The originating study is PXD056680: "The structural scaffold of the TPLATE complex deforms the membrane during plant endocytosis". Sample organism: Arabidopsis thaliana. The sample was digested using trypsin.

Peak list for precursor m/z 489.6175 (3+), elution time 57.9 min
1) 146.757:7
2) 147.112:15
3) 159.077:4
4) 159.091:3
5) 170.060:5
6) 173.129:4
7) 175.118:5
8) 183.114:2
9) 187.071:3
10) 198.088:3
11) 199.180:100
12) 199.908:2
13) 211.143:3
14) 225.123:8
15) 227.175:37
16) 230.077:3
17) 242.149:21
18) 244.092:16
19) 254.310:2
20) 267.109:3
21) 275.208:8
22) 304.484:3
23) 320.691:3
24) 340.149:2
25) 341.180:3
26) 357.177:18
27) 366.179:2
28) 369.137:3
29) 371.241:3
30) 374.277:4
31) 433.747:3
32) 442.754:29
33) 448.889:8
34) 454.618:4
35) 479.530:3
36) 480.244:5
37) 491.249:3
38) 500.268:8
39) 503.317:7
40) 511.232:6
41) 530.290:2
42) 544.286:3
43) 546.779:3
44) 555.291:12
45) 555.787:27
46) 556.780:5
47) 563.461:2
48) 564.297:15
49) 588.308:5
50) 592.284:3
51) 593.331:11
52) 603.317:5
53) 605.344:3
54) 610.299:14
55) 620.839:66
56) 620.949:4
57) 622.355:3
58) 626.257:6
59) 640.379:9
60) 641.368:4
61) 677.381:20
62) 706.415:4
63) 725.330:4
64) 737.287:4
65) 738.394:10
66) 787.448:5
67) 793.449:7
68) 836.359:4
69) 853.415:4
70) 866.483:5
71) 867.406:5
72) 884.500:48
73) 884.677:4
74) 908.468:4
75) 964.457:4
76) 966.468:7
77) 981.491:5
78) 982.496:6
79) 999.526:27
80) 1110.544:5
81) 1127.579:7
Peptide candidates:
  LLLQDPFHEVKK, near certain, 99%
Elemental formula: C69H111N17O18 | Theoretical neutral mass: 1465.8293 Da | Bond coverage: 11 of 11 | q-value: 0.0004 | Precursor neutral mass: 1465.831 Da
Annotation: {"y1": 147.112, "a2": 199.180, "b2": 227.175, "int LQ": 242.149, "int QD": 244.092, "int HE": 267.109, "y2": 275.208, "y5++": 320.691, "int LQD": 357.177, "int HEV": 366.179, "y3": 374.277, "y7-H2O++": 433.747, "y7++": 442.754, "y8++": 500.268, "y4": 503.317, "int PFHE": 511.232, "y9-H2O++": 555.291, "y9-NH3++": 555.787, "y9++": 564.297, "b10-NH3++": 588.308, "int PFHEV": 610.299, "y10++": 620.839, "y5": 640.379, "y11++": 677.381, "int PFHEVK": 738.394, "y6": 787.448, "y7-H2O": 866.483, "y7": 884.500, "y8-NH3": 982.496, "y8": 999.526, "y9": 1127.579}